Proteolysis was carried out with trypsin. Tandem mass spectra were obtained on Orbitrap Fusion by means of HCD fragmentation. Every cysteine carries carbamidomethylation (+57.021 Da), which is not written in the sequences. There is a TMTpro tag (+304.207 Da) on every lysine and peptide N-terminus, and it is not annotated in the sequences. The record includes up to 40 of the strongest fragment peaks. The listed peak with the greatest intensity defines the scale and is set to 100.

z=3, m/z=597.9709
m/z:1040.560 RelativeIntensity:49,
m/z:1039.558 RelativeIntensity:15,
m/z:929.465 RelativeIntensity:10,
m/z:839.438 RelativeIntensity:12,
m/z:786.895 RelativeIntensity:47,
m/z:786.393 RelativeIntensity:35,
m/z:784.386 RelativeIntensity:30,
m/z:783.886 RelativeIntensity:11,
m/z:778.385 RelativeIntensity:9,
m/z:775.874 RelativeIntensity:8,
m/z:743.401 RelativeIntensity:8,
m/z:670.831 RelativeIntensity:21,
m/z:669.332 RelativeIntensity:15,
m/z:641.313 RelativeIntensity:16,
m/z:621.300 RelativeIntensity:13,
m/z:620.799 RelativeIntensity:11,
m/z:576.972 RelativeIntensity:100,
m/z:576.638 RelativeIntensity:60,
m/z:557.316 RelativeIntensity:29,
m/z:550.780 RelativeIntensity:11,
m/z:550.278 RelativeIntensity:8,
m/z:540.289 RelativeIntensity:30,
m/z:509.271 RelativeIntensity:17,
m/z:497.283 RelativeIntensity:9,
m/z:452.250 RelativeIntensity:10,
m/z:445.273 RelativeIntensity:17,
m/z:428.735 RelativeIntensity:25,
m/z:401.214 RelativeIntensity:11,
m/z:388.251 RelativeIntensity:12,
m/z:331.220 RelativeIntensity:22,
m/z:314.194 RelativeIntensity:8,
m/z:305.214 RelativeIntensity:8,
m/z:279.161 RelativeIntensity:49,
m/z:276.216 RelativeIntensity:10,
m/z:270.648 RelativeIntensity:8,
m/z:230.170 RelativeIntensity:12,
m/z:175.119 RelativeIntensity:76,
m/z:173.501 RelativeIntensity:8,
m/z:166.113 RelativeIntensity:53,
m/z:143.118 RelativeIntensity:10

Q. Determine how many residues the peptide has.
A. Peptide length = 14 residues.

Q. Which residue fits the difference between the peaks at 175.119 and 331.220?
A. The step is 156.101; arginine (R) has residue mass 156.101 and matches it.

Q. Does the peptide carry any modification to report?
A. Yes, the following: oxidation on M1.

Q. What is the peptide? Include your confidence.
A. {"M[Oxidation]GPSGGEGIEPERR": "very strong, 99%"}

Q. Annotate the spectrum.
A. 576.972 -> prec-CH4SO^3 13C; 175.119 -> y1; 576.638 -> prec-CH4SO^3; 166.113 -> y2^2; 279.161 -> y4^2; 540.289 -> y4-NH3; 557.316 -> y4; 428.735 -> y7^2; 331.220 -> y2; 670.831 -> y13^2; 445.273 -> b2-CH4SO; 509.271 -> b2; 669.332 -> y5-NH3; 839.438 -> y7-NH3; 550.780 -> y10^2 13C; 452.250 -> b1; 929.465 -> b8-CH4SO; 305.214 -> whole tag; 550.278 -> y10^2; 743.401 -> b6-CH4SO; 270.648 -> y4-NH3^2; 314.194 -> y2-NH3

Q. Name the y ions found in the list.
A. y1, y2, y4, y7, y10 and y13.